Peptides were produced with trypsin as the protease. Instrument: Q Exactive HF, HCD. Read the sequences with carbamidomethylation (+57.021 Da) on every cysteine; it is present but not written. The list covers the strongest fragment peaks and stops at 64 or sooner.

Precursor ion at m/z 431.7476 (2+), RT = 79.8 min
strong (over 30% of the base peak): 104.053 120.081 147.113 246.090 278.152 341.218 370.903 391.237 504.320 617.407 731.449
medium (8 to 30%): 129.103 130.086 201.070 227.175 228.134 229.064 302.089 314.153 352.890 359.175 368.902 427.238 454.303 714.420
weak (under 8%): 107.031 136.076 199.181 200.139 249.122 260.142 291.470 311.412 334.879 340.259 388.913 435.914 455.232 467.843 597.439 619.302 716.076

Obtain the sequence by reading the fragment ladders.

From precursor m/z 431.7476 and charge 2+, the neutral mass comes to 861.481 Da.

y series, read from the C-terminus, starting from water plus a proton (19.018):
y1 147.113: +128.095 = K
y2 278.152: +131.039 = M
y3 391.237: +113.085 = L/I
y4 504.320: +113.083 = L/I
y5 617.407: +113.087 = L/I
y6 731.449: +114.042 = N
MH+ exceeds the last y ion by 131.04, corresponding to M

Reading the b ions from the N-terminus, with a proton (1.007) as the start:
b2 246.090: +245.083 = possibly M + N (order not shown)
b3 359.175: +113.085 = L/I

The peptide comes out as MNILIMK, calculated mass 861.482 Da. The steps do not tell L from I, so the letters chosen there are not shown by the ladders.

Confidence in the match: very strong
Annotation: 104.053 (immonium M); 129.103 (y1-H2O); 130.086 (y1-NH3); 147.113 (y1); 199.181 (int IL-CO); 200.139 (int NI-CO); 227.175 (int IL); 228.134 (int NI); 229.064 (b2-NH3); 246.090 (b2); 260.142 (y2-H2O); 278.152 (y2); 340.259 (int ILI); 341.218 (int NIL); 359.175 (b3); 391.237 (y3); 454.303 (int NILI); 455.232 (b4-NH3); 504.320 (y4); 617.407 (y5); 714.420 (y6-NH3); 731.449 (y6)